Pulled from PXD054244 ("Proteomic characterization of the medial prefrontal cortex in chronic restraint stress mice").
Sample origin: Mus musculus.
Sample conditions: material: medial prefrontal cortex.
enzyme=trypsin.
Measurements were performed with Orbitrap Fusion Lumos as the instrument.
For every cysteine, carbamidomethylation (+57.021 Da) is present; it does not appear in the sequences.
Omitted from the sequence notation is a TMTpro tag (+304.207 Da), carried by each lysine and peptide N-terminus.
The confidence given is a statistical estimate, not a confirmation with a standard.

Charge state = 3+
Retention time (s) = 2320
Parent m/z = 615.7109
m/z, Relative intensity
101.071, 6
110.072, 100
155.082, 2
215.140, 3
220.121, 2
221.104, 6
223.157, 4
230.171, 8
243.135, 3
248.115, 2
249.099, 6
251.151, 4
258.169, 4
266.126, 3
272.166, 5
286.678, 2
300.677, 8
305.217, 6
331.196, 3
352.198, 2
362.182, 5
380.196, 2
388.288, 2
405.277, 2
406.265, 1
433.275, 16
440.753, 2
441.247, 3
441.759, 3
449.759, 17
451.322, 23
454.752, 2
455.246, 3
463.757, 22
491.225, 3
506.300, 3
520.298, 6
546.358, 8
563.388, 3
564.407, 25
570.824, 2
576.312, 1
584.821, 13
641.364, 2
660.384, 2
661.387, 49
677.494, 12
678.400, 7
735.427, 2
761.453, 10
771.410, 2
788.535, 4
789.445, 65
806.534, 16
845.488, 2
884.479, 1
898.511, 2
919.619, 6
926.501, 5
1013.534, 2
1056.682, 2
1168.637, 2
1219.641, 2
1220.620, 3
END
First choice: QLDQHLEILK
Confidence: 0.99
Calculated mass: 1844.1017 Da
Precursor mass error: +5.0 ppm
Explained intensity: 79%
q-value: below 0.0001
Precursor neutral mass: 1844.111 Da
Ion assignments: y1 at 451.322, y2 at 564.407, y3 at 677.494, y4 at 806.534, y5 at 919.619, y6 at 1056.682, b1 at 433.275, b2 at 546.358, b3 at 661.387, b4 at 789.445, b5 at 926.501, b5(2+) at 463.757, b6(2+) at 520.298, b7 at 1168.637, b7(2+) at 584.821, b8(2+) at 641.364, b5-18(2+) at 454.752, b5-17(2+) at 455.246, b7-17(2+) at 576.312, a1 at 405.277, a4 at 761.453, a5 at 898.511, int(LE-28) at 215.140, int(HL-28) at 223.157, int(LE) at 243.135, int(HL) at 251.151, int(QH) at 266.126, int(HLE-18) at 362.182, int(HLE) at 380.196, imm(Q) at 101.071, imm(H) at 110.072, tag ion at 305.217